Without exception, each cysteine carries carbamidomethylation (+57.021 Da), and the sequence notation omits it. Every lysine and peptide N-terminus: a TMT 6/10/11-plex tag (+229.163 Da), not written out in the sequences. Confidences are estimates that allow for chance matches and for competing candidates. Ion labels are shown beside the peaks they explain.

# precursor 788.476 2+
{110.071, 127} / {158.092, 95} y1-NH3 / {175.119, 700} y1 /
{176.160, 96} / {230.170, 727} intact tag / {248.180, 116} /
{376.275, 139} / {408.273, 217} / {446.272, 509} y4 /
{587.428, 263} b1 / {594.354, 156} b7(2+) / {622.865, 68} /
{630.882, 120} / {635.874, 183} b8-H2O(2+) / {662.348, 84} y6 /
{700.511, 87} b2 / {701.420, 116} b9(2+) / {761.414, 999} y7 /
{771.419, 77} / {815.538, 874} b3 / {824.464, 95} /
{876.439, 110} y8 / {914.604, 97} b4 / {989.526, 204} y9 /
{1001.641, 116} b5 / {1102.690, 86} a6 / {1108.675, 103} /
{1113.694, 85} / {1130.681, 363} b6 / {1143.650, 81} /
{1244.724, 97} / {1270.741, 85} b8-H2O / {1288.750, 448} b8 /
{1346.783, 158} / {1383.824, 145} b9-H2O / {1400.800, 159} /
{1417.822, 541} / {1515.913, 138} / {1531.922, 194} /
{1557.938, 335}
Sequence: KLDVSEGTIR - 0.99
Modifications: only the fixed ones
Molecular formula: C63[13C]8H124N16[15N]2O21
Calculated mass: 1574.9398 Da
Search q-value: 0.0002
Precursor neutral mass: 1574.937 Da
Stretches of unproven order: none

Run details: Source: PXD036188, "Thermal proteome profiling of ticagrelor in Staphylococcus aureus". The biological material was derived from Staphylococcus aureus. Experimental condition: tmt mix: ticagrelor doses and temperatures (2D thermal proteome profiling). Proteins were subjected to digestion with trypsin. Note that the instrument was Q Exactive.